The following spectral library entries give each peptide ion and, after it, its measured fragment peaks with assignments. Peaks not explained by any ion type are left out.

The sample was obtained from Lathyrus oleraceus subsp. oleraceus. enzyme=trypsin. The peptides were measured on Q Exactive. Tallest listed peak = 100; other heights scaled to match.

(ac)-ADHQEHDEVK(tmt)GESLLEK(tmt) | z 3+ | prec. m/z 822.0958
- 110.072 | 100.0 imm. H
- 225.099 | 19.0 internal DH-CO
- 230.170 | 76.4 intact tag
- 253.093 | 21.9 internal DH
- 266.125 | 15.2 internal HQ
- 338.146 | 42.6 a3
- 364.126 | 6.8 internal EHD-H2O
- 366.141 | 55.8 b3
- 376.276 | 39.3 y1
- 382.135 | 6.8 internal EHD
- 476.189 | 8.0 b4-H2O
- 494.200 | 41.0 b4
- 505.318 | 21.4 y2
- 618.402 | 21.7 y3
- 623.242 | 24.8 b5
- 730.959 | 7.7 y9^2
- 731.492 | 9.6 y4
- 818.519 | 20.4 y5
- 875.326 | 11.2 b7
- 1004.371 | 6.7 b8
- 1004.583 | 25.3 y7
- 1361.838 | 15.7 y8
- 1571.939 | 7.1 y10-H2O
- 1589.958 | 16.2 y10
- 1704.978 | 19.9 y11
- 1842.037 | 21.3 y12
- 1953.069 | 7.0 y13-H2O
- 2081.120 | 9.5 y14-H2O
Est. probability: 99%